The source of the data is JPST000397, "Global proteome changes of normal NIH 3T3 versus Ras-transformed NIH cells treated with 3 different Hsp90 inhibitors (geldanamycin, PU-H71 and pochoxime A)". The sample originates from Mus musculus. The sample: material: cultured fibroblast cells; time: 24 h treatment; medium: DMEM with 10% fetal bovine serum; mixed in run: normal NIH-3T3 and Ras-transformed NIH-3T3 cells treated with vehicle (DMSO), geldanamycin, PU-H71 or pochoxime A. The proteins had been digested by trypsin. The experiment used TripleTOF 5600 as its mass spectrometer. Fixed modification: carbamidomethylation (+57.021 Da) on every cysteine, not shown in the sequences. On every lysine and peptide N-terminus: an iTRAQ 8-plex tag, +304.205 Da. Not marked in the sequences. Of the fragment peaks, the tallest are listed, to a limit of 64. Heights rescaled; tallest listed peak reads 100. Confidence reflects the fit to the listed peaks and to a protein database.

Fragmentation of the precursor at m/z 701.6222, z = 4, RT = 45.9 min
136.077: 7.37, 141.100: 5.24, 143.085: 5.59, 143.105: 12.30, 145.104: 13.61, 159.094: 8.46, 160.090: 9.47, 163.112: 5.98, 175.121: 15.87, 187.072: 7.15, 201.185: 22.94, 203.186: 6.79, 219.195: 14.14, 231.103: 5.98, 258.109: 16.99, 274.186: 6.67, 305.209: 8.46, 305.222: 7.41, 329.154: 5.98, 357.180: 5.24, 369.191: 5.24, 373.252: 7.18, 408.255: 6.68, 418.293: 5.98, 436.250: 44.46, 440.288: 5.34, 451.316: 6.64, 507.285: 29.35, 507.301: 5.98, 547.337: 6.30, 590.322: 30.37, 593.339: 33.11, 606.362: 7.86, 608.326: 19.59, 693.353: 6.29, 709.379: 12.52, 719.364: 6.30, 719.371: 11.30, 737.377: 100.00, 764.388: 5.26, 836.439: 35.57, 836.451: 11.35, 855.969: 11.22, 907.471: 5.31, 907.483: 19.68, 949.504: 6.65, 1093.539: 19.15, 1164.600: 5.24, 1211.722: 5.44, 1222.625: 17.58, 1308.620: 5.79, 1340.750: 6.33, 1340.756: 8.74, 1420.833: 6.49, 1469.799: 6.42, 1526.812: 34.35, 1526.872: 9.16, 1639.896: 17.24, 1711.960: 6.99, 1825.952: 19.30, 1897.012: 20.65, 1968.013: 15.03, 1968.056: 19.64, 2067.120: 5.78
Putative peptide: MATEVAADALGEEWKGYVVR
Conf.: 0.99
Next best: n/a
Chemical formula: C111[13C]14H199N31[15N]2O37S
Monoisotopic mass: 2802.4836 Da
Error: -8.5 ppm
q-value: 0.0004
Protein match: Small ribosomal subunit protein eS6 (Rps6, P62754)
Position in protein: 32-51
Taxon: Mus musculus
Order not shown by the fragments: W14-K15, G16-Y17
Interpreted peaks:
  737.377 b4
  436.250 b1
  1526.812 y10
  593.339 y5
  590.322 b3-H2O
  507.285 b2
  1897.012 y14
  907.483 b6
  1968.056 y15
  608.326 b3
  1825.952 y13
  1093.539 b8
  1639.896 y11
  258.109 int AAD
  175.121 y1
  709.379 a4
  836.451 b5
  719.371 b4-H2O
  855.969 y12++
  1340.756 y8
  159.094 imm W
  305.209 cleaved tag
  606.362 y7++
  136.077 imm Y
  373.252 y3
  187.072 int AD
  408.255 a1
  274.186 y2
  1469.799 y9
  2067.120 y16
  1211.722 y7
  1164.600 b9